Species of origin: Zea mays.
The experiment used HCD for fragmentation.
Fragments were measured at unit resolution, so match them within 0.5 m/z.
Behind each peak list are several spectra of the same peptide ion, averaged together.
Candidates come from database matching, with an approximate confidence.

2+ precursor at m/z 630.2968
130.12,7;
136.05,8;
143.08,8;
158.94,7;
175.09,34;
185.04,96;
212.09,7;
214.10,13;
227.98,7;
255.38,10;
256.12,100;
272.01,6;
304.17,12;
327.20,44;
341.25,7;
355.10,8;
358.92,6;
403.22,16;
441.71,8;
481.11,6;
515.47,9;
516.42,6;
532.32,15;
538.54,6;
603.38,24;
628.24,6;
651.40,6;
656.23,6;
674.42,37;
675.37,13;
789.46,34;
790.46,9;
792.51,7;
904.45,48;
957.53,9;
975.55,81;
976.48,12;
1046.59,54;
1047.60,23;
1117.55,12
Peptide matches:
#1 AAAAADDAAEVER 0.99
PTMs: none
Matched intensity: 55%
Bond coverage: 11 of 12
Peak identities:
mz,ion
175.09,y(1)
304.17,y(2)
403.22,y(3)
532.32,y(4)
603.38,y(5)
674.42,y(6)
789.46,y(7)
904.45,y(8)
975.55,y(9)
1046.59,y(10)
1117.55,y(11)
143.08,b(2)
214.10,b(3)
957.53,y(9)-H2O
675.37,y(6) iso1
790.46,y(7) iso1
976.48,y(9) iso1
1047.60,y(10) iso1